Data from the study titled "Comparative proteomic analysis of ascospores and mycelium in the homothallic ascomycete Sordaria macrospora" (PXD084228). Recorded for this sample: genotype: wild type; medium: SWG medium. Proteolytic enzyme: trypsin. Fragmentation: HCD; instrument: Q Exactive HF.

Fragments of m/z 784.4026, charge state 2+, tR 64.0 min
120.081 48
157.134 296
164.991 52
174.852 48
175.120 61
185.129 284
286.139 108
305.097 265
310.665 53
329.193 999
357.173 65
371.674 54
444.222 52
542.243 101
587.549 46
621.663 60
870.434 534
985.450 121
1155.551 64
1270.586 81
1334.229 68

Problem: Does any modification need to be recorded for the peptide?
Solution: Negative.

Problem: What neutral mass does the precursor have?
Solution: Subtract 1.00728 from the m/z and multiply the result by 2: 1566.791 Da.

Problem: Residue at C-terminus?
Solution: The residue is arginine (R).

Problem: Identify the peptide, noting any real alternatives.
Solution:
* ALLDGLDPSELDPGR (0.99)

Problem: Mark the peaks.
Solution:
- 157.134: a2
- 175.120: y1
- 185.129: b2
- 286.139: int(LDG)
- 329.193: y3
- 444.222: y4
- 542.243: int(PSELD)
- 870.434: y8
- 985.450: y9
- 1155.551: y11
- 1270.586: y12

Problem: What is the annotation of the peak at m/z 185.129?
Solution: The ion b2 gives the peak at m/z 185.129; it corresponds to the first 2 residues (AL), charge 1+.

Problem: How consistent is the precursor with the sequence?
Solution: That is an error of +1.1 ppm, since the calculated m/z is 784.4018.

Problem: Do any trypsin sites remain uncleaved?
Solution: The peptide contains none.

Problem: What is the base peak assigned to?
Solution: The peak at m/z 329.193 is y3: the last 3 residues (PGR), charge 1+.